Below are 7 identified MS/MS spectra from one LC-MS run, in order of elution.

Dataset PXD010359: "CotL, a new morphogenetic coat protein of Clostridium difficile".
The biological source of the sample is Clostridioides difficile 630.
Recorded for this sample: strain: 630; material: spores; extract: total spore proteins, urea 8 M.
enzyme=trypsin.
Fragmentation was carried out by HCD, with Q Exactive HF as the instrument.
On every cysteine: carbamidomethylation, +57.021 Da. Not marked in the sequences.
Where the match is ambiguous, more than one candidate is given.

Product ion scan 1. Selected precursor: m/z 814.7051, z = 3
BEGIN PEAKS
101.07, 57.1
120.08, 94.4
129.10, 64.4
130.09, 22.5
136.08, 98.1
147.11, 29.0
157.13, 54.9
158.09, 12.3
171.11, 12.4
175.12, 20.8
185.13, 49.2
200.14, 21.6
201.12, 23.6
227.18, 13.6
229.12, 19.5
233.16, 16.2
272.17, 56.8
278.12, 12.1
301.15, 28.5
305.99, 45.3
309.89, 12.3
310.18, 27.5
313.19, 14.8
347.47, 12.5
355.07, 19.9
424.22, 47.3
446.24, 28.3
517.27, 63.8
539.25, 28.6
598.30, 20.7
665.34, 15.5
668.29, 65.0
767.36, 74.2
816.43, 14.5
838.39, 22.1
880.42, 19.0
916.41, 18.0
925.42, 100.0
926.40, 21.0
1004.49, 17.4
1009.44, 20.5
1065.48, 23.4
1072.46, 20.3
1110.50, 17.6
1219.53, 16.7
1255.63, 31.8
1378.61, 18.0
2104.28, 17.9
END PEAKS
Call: LAQTLDGHNCLFM(ox)SAVEDNYK, near certain, 99%
Monoisotopic mass: 2441.0991 Da
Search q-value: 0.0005
Residues whose order the peaks leave open: L1-A2, T4-C10
Interpreted peaks:
BEGIN PEAKS
101.07, 57.1 imm. Q
120.08, 94.4 imm. F
129.10, 64.4 y1-H2O
130.09, 22.5 y1-NH3
136.08, 98.1 imm. Y
147.11, 29.0 y1
157.13, 54.9 a2
158.09, 12.3 none
171.11, 12.4 AV internal
175.12, 20.8 none
185.13, 49.2 b2
200.14, 21.6 none
201.12, 23.6 LD-CO internal
227.18, 13.6 none
229.12, 19.5 LD internal
233.16, 16.2 none
272.17, 56.8 none
278.12, 12.1 none
301.15, 28.5 AQT internal
305.99, 45.3 none
309.89, 12.3 none
310.18, 27.5 y2
313.19, 14.8 b3
347.47, 12.5 none
355.07, 19.9 none
424.22, 47.3 y3
446.24, 28.3 none
517.27, 63.8 none
539.25, 28.6 y4
598.30, 20.7 none
665.34, 15.5 none
668.29, 65.0 y5
767.36, 74.2 y6
816.43, 14.5 none
838.39, 22.1 y7
880.42, 19.0 none
916.41, 18.0 none
925.42, 100.0 y8
926.40, 21.0 none
1004.49, 17.4 none
1009.44, 20.5 none
1065.48, 23.4 y18^2
1072.46, 20.3 y9
1110.50, 17.6 b10
1219.53, 16.7 y10
1255.63, 31.8 none
1378.61, 18.0 none
2104.28, 17.9 none
END PEAKS

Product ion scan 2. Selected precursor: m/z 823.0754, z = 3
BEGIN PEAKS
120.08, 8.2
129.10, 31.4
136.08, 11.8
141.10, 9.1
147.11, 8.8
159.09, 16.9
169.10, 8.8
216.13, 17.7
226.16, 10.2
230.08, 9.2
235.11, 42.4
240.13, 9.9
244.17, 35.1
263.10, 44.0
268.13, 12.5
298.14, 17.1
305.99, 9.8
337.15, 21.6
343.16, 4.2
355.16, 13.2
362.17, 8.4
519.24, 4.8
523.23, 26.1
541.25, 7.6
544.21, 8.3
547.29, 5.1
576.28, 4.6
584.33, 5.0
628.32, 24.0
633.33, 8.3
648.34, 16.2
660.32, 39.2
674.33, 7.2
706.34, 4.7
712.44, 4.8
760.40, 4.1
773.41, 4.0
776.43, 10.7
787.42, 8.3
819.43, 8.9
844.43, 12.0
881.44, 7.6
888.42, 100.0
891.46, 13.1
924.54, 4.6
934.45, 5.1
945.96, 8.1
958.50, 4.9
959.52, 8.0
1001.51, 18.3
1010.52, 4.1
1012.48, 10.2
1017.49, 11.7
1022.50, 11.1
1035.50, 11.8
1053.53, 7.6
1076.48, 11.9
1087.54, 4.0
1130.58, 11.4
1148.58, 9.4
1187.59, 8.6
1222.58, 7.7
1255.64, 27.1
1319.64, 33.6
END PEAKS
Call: DFVSKELDTLPAEMDKTGVM(ox)PK, near certain, 99%
Monoisotopic mass: 2466.2022 Da
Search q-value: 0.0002
Residues whose order the peaks leave open: D1-F2, S4-K5, G18-M20
Interpreted peaks:
BEGIN PEAKS
120.08, 8.2 imm. F
129.10, 31.4 y1-H2O
136.08, 11.8 none
141.10, 9.1 PA-CO internal
147.11, 8.8 y1
159.09, 16.9 none
169.10, 8.8 PA internal
216.13, 17.7 SK internal
226.16, 10.2 y2-H2O
230.08, 9.2 none
235.11, 42.4 a2
240.13, 9.9 none
244.17, 35.1 y2
263.10, 44.0 b2
268.13, 12.5 none
298.14, 17.1 PAE internal
305.99, 9.8 none
337.15, 21.6 none
343.16, 4.2 none
355.16, 13.2 none
362.17, 8.4 b3
519.24, 4.8 none
523.23, 26.1 none
541.25, 7.6 none
544.21, 8.3 PAEMD internal
547.29, 5.1 y5
576.28, 4.6 y10^2
584.33, 5.0 none
628.32, 24.0 y12-CH4SO^2
633.33, 8.3 none
648.34, 16.2 y6
660.32, 39.2 y12^2
674.33, 7.2 none
706.34, 4.7 b6
712.44, 4.8 y7-CH4SO
760.40, 4.1 none
773.41, 4.0 none
776.43, 10.7 y7
787.42, 8.3 none
819.43, 8.9 b7
844.43, 12.0 none
881.44, 7.6 y16^2
888.42, 100.0 none
891.46, 13.1 y8
924.54, 4.6 none
934.45, 5.1 b8
945.96, 8.1 y17^2
958.50, 4.9 y9-CH4SO
959.52, 8.0 none
1001.51, 18.3 y18-NH3^2
1010.52, 4.1 none
1012.48, 10.2 none
1017.49, 11.7 b9-H2O
1022.50, 11.1 y9
1035.50, 11.8 b9
1053.53, 7.6 y19^2
1076.48, 11.9 none
1087.54, 4.0 y10-CH4SO
1130.58, 11.4 b10-H2O
1148.58, 9.4 b10
1187.59, 8.6 none
1222.58, 7.7 y11
1255.64, 27.1 y12-CH4SO
1319.64, 33.6 y12
END PEAKS

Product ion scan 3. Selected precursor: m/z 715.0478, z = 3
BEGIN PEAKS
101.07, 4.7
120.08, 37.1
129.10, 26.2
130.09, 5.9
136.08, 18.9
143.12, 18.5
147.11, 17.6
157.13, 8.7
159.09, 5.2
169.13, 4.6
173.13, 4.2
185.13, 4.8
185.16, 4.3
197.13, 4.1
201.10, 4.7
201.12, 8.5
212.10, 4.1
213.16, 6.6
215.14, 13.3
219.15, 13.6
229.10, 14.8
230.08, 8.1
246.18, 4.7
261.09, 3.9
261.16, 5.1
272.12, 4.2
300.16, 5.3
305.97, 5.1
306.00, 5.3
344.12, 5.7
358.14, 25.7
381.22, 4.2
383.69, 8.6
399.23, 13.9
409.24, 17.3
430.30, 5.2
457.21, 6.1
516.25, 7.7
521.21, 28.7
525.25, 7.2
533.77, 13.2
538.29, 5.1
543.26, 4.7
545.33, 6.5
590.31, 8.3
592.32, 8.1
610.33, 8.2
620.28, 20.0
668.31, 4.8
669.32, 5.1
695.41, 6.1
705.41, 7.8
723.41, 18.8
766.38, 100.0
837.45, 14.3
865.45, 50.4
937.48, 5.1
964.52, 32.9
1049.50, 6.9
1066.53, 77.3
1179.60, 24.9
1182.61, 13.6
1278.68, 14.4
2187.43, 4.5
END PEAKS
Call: EIRPNINNDLVVPMEYVK, near certain, 99%
Monoisotopic mass: 2142.1143 Da
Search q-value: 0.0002
Residues whose order the peaks leave open: E1-R3, P4-N5, N8-D9
Interpreted peaks:
BEGIN PEAKS
101.07, 4.7 none
120.08, 37.1 none
129.10, 26.2 y1-H2O
130.09, 5.9 y1-NH3
136.08, 18.9 imm. Y
143.12, 18.5 none
147.11, 17.6 y1
157.13, 8.7 none
159.09, 5.2 none
169.13, 4.6 VP-CO internal
173.13, 4.2 none
185.13, 4.8 none
185.16, 4.3 LV-CO internal
197.13, 4.1 VP internal
201.10, 4.7 PM-CO internal
201.12, 8.5 none
212.10, 4.1 PN internal
213.16, 6.6 LV internal
215.14, 13.3 a2
219.15, 13.6 none
229.10, 14.8 PM internal
230.08, 8.1 ND internal
246.18, 4.7 y2
261.09, 3.9 ME internal
261.16, 5.1 none
272.12, 4.2 none
300.16, 5.3 none
305.97, 5.1 none
306.00, 5.3 none
344.12, 5.7 NND internal
358.14, 25.7 PME internal
381.22, 4.2 b3-H2O
383.69, 8.6 y6^2
399.23, 13.9 b3
409.24, 17.3 y3
430.30, 5.2 none
457.21, 6.1 VPME internal
516.25, 7.7 none
521.21, 28.7 PMEY internal
525.25, 7.2 b9-NH3^2
533.77, 13.2 b9^2
538.29, 5.1 y4
543.26, 4.7 none
545.33, 6.5 none
590.31, 8.3 b10^2
592.32, 8.1 b5-H2O
610.33, 8.2 b5
620.28, 20.0 PMEYV internal
668.31, 4.8 none
669.32, 5.1 y5
695.41, 6.1 a6
705.41, 7.8 b6-H2O
723.41, 18.8 b6
766.38, 100.0 y6
837.45, 14.3 b7
865.45, 50.4 y7
937.48, 5.1 none
964.52, 32.9 y8
1049.50, 6.9 b9-NH3
1066.53, 77.3 b9
1179.60, 24.9 b10
1182.61, 13.6 none
1278.68, 14.4 b11
2187.43, 4.5 none
END PEAKS

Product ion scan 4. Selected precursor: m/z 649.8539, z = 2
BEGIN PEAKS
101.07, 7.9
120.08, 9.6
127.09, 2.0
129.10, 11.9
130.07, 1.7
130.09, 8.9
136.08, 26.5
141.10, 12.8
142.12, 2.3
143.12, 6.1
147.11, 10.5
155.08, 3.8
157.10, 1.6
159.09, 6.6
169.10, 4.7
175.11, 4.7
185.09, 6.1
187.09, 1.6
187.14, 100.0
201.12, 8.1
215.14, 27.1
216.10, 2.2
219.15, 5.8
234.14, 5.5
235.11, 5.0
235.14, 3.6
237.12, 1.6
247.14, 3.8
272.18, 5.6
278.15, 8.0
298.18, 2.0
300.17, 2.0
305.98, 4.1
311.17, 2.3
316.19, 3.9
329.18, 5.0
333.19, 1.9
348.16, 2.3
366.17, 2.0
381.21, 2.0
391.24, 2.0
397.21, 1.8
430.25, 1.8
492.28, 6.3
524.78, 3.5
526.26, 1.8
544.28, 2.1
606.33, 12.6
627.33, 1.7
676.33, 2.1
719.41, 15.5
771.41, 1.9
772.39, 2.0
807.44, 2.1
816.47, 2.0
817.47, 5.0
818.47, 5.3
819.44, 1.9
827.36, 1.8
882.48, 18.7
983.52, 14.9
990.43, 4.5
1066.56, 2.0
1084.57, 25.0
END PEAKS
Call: TLTTYLNTLMK, near certain, 99%
Monoisotopic mass: 1297.6952 Da
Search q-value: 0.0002
Residues whose order the peaks leave open: T1-L2
Interpreted peaks:
BEGIN PEAKS
101.07, 7.9 none
120.08, 9.6 none
127.09, 2.0 none
129.10, 11.9 y1-H2O
130.07, 1.7 none
130.09, 8.9 y1-NH3
136.08, 26.5 imm. Y
141.10, 12.8 none
142.12, 2.3 none
143.12, 6.1 none
147.11, 10.5 y1
155.08, 3.8 none
157.10, 1.6 none
159.09, 6.6 none
169.10, 4.7 none
175.11, 4.7 none
185.09, 6.1 none
187.09, 1.6 none
187.14, 100.0 a2
201.12, 8.1 none
215.14, 27.1 b2
216.10, 2.2 NT internal
219.15, 5.8 none
234.14, 5.5 none
235.11, 5.0 none
235.14, 3.6 none
237.12, 1.6 none
247.14, 3.8 none
272.18, 5.6 none
278.15, 8.0 y2
298.18, 2.0 b3-H2O
300.17, 2.0 none
305.98, 4.1 none
311.17, 2.3 LNT-H2O internal
316.19, 3.9 b3
329.18, 5.0 LNT internal
333.19, 1.9 none
348.16, 2.3 none
366.17, 2.0 none
381.21, 2.0 none
391.24, 2.0 y3
397.21, 1.8 none
430.25, 1.8 none
492.28, 6.3 y4
524.78, 3.5 none
526.26, 1.8 none
544.28, 2.1 none
606.33, 12.6 y5
627.33, 1.7 none
676.33, 2.1 none
719.41, 15.5 y6
771.41, 1.9 none
772.39, 2.0 none
807.44, 2.1 none
816.47, 2.0 none
817.47, 5.0 none
818.47, 5.3 none
819.44, 1.9 none
827.36, 1.8 none
882.48, 18.7 y7
983.52, 14.9 y8
990.43, 4.5 none
1066.56, 2.0 y9-H2O
1084.57, 25.0 y9
END PEAKS

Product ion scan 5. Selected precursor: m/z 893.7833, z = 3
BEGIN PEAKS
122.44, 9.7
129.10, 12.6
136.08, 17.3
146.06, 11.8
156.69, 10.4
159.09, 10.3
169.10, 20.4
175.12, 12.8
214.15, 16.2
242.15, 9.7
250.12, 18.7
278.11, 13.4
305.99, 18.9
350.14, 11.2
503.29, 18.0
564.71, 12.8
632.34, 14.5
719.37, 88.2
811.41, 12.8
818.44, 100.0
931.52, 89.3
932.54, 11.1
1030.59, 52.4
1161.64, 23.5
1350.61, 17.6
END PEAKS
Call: NYSVEGLKNEDTPAMVLVSEQSIR, very likely, 90%
Monoisotopic mass: 2678.3221 Da
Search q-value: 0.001
Residues whose order the peaks leave open: N1-Y2, S3-T12, P13-A14, Q21-I23
Interpreted peaks:
BEGIN PEAKS
122.44, 9.7 none
129.10, 12.6 none
136.08, 17.3 imm. Y
146.06, 11.8 none
156.69, 10.4 none
159.09, 10.3 none
169.10, 20.4 PA internal
175.12, 12.8 y1
214.15, 16.2 none
242.15, 9.7 none
250.12, 18.7 a2
278.11, 13.4 b2
305.99, 18.9 none
350.14, 11.2 none
503.29, 18.0 y4
564.71, 12.8 none
632.34, 14.5 y5
719.37, 88.2 y6
811.41, 12.8 none
818.44, 100.0 y7
931.52, 89.3 y8
932.54, 11.1 none
1030.59, 52.4 y9
1161.64, 23.5 y10
1350.61, 17.6 b12
END PEAKS

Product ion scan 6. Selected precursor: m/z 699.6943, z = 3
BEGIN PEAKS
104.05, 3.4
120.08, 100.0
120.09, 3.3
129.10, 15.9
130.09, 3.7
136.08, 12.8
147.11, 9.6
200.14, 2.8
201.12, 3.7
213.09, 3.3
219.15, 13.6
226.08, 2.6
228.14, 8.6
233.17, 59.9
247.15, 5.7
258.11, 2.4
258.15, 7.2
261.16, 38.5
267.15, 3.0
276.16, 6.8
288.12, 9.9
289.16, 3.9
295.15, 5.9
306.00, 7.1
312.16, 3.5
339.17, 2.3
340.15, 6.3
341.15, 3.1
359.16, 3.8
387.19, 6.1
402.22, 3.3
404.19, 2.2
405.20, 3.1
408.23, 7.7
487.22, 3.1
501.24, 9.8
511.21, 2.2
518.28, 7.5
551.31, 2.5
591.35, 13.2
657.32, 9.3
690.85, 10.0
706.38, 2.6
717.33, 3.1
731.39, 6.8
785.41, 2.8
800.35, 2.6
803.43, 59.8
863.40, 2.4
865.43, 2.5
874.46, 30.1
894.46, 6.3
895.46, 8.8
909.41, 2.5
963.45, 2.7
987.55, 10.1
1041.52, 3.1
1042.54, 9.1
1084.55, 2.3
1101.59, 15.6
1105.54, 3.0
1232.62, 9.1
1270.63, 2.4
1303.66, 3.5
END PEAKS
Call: LFFVTDAAMNLAPDTNTKK, near certain, 99%
Monoisotopic mass: 2096.0612 Da
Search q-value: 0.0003
Residues whose order the peaks leave open: L1-F2, V4-A7, T15-K18
Interpreted peaks:
BEGIN PEAKS
104.05, 3.4 imm. M
120.08, 100.0 imm. F
120.09, 3.3 none
129.10, 15.9 y1-H2O
130.09, 3.7 y1-NH3
136.08, 12.8 none
147.11, 9.6 y1
200.14, 2.8 NL-CO internal
201.12, 3.7 VT internal
213.09, 3.3 PD internal
219.15, 13.6 FV-CO internal
226.08, 2.6 none
228.14, 8.6 NL internal
233.17, 59.9 a2
247.15, 5.7 FV internal
258.11, 2.4 DAA internal
258.15, 7.2 none
261.16, 38.5 b2
267.15, 3.0 FF-CO internal
276.16, 6.8 none
288.12, 9.9 TDA internal
289.16, 3.9 none
295.15, 5.9 FF internal
306.00, 7.1 none
312.16, 3.5 none
339.17, 2.3 none
340.15, 6.3 none
341.15, 3.1 none
359.16, 3.8 TDAA internal
387.19, 6.1 VTDA internal
402.22, 3.3 y7^2
404.19, 2.2 none
405.20, 3.1 none
408.23, 7.7 b3
487.22, 3.1 none
501.24, 9.8 none
511.21, 2.2 none
518.28, 7.5 none
551.31, 2.5 none
591.35, 13.2 y5
657.32, 9.3 PDTNTK internal
690.85, 10.0 none
706.38, 2.6 y6
717.33, 3.1 none
731.39, 6.8 none
785.41, 2.8 y7-H2O
800.35, 2.6 none
803.43, 59.8 y7
863.40, 2.4 none
865.43, 2.5 none
874.46, 30.1 y8
894.46, 6.3 none
895.46, 8.8 none
909.41, 2.5 none
963.45, 2.7 none
987.55, 10.1 y9
1041.52, 3.1 none
1042.54, 9.1 none
1084.55, 2.3 none
1101.59, 15.6 y10
1105.54, 3.0 none
1232.62, 9.1 y11
1270.63, 2.4 none
1303.66, 3.5 y12
END PEAKS

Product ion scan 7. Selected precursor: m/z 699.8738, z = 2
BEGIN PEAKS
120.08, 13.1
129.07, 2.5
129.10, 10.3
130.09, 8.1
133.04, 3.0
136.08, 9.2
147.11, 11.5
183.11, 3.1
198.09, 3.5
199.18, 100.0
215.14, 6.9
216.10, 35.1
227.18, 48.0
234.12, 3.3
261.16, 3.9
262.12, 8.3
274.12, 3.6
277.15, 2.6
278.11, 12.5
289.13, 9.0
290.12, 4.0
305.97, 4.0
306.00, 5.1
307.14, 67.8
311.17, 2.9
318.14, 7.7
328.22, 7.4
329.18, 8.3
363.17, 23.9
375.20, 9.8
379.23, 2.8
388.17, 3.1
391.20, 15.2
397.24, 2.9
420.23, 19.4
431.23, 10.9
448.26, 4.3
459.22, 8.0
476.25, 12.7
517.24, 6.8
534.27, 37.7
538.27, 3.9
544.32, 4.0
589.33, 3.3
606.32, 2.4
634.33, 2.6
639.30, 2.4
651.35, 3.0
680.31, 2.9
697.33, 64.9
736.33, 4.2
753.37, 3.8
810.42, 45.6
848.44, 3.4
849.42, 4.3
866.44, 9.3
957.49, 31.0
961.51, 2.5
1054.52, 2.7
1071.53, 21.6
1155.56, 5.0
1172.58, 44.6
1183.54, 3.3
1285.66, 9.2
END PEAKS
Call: ILTNFLYNICK, near certain, 99%
Monoisotopic mass: 1397.7377 Da
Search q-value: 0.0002
Residues whose order the peaks leave open: none
Interpreted peaks:
BEGIN PEAKS
120.08, 13.1 imm. F
129.07, 2.5 none
129.10, 10.3 y1-H2O
130.09, 8.1 y1-NH3
133.04, 3.0 imm. C(cam)
136.08, 9.2 imm. Y
147.11, 11.5 y1
183.11, 3.1 none
198.09, 3.5 TN-H2O internal
199.18, 100.0 a2
215.14, 6.9 LT internal
216.10, 35.1 TN internal
227.18, 48.0 b2
234.12, 3.3 NF-CO internal
261.16, 3.9 FL internal
262.12, 8.3 NF internal
274.12, 3.6 IC internal
277.15, 2.6 none
278.11, 12.5 YN internal
289.13, 9.0 y2-H2O
290.12, 4.0 y2-NH3
305.97, 4.0 none
306.00, 5.1 none
307.14, 67.8 y2
311.17, 2.9 LTN-H2O internal
318.14, 7.7 none
328.22, 7.4 b3
329.18, 8.3 LTN internal
363.17, 23.9 TNF internal
375.20, 9.8 NFL internal
379.23, 2.8 none
388.17, 3.1 NIC internal
391.20, 15.2 LYN internal
397.24, 2.9 none
420.23, 19.4 y3
431.23, 10.9 none
448.26, 4.3 none
459.22, 8.0 none
476.25, 12.7 LTNF internal
517.24, 6.8 y4-NH3
534.27, 37.7 y4
538.27, 3.9 NFLY internal
544.32, 4.0 none
589.33, 3.3 none
606.32, 2.4 none
634.33, 2.6 y10-H2O^2
639.30, 2.4 none
651.35, 3.0 none
680.31, 2.9 y5-NH3
697.33, 64.9 y5
736.33, 4.2 none
753.37, 3.8 none
810.42, 45.6 y6
848.44, 3.4 none
849.42, 4.3 none
866.44, 9.3 none
957.49, 31.0 y7
961.51, 2.5 b8-H2O
1054.52, 2.7 none
1071.53, 21.6 y8
1155.56, 5.0 y9-NH3
1172.58, 44.6 y9
1183.54, 3.3 none
1285.66, 9.2 y10
END PEAKS